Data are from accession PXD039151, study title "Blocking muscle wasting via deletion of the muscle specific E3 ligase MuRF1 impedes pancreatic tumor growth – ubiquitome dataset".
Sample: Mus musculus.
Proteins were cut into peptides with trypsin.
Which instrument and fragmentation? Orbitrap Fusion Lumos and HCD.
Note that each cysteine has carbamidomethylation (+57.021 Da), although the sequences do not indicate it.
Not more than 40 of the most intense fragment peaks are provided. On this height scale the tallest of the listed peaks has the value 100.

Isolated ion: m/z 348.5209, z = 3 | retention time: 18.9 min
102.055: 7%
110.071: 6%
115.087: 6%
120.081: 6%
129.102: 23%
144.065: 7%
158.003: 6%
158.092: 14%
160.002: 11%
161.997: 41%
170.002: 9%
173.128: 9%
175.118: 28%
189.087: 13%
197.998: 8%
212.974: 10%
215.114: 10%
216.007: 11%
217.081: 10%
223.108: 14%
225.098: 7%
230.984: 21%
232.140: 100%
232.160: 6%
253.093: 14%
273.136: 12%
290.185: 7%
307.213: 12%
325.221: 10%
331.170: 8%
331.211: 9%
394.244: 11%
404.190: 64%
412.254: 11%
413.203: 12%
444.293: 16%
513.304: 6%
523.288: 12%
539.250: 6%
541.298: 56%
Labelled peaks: imm E (102.055) | y(1)-NH3 (158.092) | y(1) (175.118) | SE-CO internal (189.087) | y(2)-NH3 (215.114) | SE internal (217.081) | y(2) (232.140) | b(3)-H2O (307.213) | b(3) (325.221) | b(4)-H2O (394.244) | y(4) (404.190) | b(4) (412.254) | PVSE internal (413.203) | a(5) (513.304) | b(5)-H2O (523.288) | b(5) (541.298)
First choice: KPVSEVGDGR
ID confidence: near certain, 99%
Modified residues: none | Theoretical neutral mass: 1042.5407 Da | Precursor mass error: +0.1 ppm | Bonds covered: 6 of 9 | Source protein: Titin (Ttn, A2ASS6) | Species: Mus musculus | Measured neutral mass: 1042.541 Da | Order not shown by the fragments: K1-V3, G7-D8